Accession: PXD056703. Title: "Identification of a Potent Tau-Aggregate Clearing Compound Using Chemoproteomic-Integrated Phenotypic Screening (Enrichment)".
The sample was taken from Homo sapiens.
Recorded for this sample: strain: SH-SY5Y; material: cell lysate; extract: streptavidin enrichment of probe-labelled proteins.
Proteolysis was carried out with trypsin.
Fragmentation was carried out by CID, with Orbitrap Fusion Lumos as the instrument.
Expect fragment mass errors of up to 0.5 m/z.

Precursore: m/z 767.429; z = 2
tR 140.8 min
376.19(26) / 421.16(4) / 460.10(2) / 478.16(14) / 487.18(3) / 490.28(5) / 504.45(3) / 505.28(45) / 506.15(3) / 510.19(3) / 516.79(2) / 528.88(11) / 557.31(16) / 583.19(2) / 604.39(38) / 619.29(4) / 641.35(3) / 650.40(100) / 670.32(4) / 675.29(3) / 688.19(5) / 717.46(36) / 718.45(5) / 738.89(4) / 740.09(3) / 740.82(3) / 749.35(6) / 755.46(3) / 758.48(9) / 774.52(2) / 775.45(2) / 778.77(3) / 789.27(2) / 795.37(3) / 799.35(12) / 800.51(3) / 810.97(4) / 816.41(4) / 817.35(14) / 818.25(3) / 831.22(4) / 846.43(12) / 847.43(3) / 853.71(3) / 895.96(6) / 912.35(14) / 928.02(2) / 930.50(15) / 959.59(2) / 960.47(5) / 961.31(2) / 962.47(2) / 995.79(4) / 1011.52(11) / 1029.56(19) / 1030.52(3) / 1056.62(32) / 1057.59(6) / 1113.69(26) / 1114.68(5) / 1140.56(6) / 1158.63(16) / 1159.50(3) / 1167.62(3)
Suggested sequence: SFWGPLELVEK[TMT6plex]
Probability: 99%
Alternatives: none close
Modified residues: a TMT 6/10/11-plex tag on K11 | Calculated mass: 1532.8442 Da | Share of listed intensity explained: 83% | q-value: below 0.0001 | Source protein: Protein RUFY3 (RUFY3, Q7L099) | Observed mass: 1532.843 Da | Stretches of unproven order: S1-F2
Marked peaks: 650.40 = y9++; 505.28 = y2; 604.39 = y3; 717.46 = y4; 1056.62 = y7; 1113.69 = y8; 376.19 = y1; 1029.56 = b9; 1158.63 = b10; 557.31 = y8++ or b5-H2O; 930.50 = b8; 817.35 = b7; 478.16 = b4; 912.35 = b8-H2O; 846.43 = y5; 799.35 = b7-H2O; 528.88 = y7++; 1011.52 = b9-H2O; 758.48 = p-H2O++; 1057.59 = y7 isotope; 1140.56 = b10-H2O; 1114.68 = y8 isotope; 718.45 = y4 isotope; 421.16 = b3; 670.32 = b6-H2O; 506.15 = y2 isotope; 1030.52 = b9 isotope; 847.43 = y5 isotope; 1159.50 = b10 isotope; 800.51 = b7-H2O isotope; 818.25 = b7 isotope; 959.59 = y6; 460.10 = b4-H2O